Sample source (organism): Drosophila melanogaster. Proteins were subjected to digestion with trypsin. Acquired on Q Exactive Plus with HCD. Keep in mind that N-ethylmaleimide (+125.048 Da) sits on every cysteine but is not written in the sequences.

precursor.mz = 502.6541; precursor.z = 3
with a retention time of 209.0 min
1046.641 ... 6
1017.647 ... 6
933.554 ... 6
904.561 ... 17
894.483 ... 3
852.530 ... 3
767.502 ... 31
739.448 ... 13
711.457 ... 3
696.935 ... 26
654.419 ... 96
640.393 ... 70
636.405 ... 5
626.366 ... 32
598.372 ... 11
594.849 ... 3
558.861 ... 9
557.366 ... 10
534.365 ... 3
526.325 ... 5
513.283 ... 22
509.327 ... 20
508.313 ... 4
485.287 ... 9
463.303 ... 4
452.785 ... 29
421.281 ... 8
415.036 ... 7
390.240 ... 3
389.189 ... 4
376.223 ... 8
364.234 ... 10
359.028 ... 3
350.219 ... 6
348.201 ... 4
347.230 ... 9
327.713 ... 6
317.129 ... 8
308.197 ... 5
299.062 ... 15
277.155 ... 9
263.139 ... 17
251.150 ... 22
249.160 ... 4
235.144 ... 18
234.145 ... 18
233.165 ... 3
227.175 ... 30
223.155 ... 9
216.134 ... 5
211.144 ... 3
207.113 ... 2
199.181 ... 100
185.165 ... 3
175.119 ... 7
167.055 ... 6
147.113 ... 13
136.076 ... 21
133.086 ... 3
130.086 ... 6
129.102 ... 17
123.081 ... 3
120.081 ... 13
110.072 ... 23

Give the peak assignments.
ion	m/z
a2	199.18
y6	654.42
y11++	640.39
y7	767.50
b2	227.18
y8++	452.79
y12++	696.94
imm. H	110.07
internal YVLH	513.28
internal LH	251.15
imm. Y	136.08
y9++	509.33
y2	234.15
internal YV-CO	235.14
y1-H2O	129.10
y8	904.56
internal YV	263.14
b6	739.45
y1	147.11
y5	557.37
internal LHL	364.23
internal LY	277.16
internal LH-CO	223.16
y10++	558.86
y3	347.23
internal LPPL	421.28
internal LYV	376.22
b9	1046.64
y1-NH3	130.09
internal VLH	350.22
y9	1017.65
y6++	327.71
y6-H2O	636.41
y2-H2O	216.13
internal LPP	308.20
internal HLP	348.20
internal PPLLS	508.31
internal LY-CO	249.16
internal VLHL	463.30
b3	390.24
internal LP	211.14
b7	852.53
a6	711.46

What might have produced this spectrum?
1. LLYVLHLPPLLSK (confidence 0.99)

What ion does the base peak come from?
At m/z 199.181: a2, corresponding to the first 2 residues (LL), charge 1+, minus CO.

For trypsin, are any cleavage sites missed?
It has none.

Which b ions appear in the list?
b2, b3, b6, b7 and b9.

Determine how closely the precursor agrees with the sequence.
theoretical_mz=502.6533; error=+1.6 ppm.